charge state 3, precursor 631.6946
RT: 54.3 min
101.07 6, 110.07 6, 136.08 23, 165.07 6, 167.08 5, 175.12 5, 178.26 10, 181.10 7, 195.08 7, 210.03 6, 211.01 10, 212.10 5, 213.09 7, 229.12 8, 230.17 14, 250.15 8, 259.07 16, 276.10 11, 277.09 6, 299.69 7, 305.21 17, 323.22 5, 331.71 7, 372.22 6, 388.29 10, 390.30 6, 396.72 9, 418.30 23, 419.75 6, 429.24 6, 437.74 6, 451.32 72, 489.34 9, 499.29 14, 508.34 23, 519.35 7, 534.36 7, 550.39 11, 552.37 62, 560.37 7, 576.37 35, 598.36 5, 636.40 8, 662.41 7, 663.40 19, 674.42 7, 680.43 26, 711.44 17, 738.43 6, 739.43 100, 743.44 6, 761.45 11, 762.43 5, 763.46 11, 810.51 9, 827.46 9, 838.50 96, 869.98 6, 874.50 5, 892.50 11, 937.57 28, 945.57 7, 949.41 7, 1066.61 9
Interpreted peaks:
  101.07 imm(Q)
  136.08 imm(Y)
  229.12 internal-VE
  259.07 internal-EM(+15.99)-H2O
  276.10 internal-M(+15.99)Q
  277.09 internal-EM(+15.99)
  305.21 cleaved tag
  331.71 y3-H2O++
  390.30 a1
  418.30 b1
  451.32 y1
  519.35 b2
  534.36 y2-H2O
  552.37 y2
  576.37 b3
  662.41 y3-H2O
  663.40 y3-NH3
  680.43 y3
  711.44 a4
  739.43 b4
  763.46 y4-CH4SO
  810.51 a5
  827.46 y4
  838.50 b5
  892.50 y5-CH4SO
  937.57 b6
  1066.61 b7
Interpretation: (+304.21)-ITGYVVEM(+15.99)QTK(+304.21)
Confidence: 99%
Mods: a TMTpro tag on the N-terminus, oxidation on M8 and a TMTpro tag on K11 | Formula: C72[13C]14H143N15[15N]4O25S | Error: +2.4 ppm | Matched intensity: 69% | Bonds covered: 10 of 10 | Protein match: Titin (Ttn, A2ASS6) | Location: 27116-27126 | Precursor neutral mass: 1892.062 Da | Residues the ladder does not order: none

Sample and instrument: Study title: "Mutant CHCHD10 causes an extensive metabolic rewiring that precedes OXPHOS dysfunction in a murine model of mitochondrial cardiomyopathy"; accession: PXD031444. Origin (species): Mus musculus. Sample details: material: heart. Proteolytic enzyme: trypsin. Tandem mass spectra were obtained on Orbitrap Fusion Lumos by means of HCD fragmentation.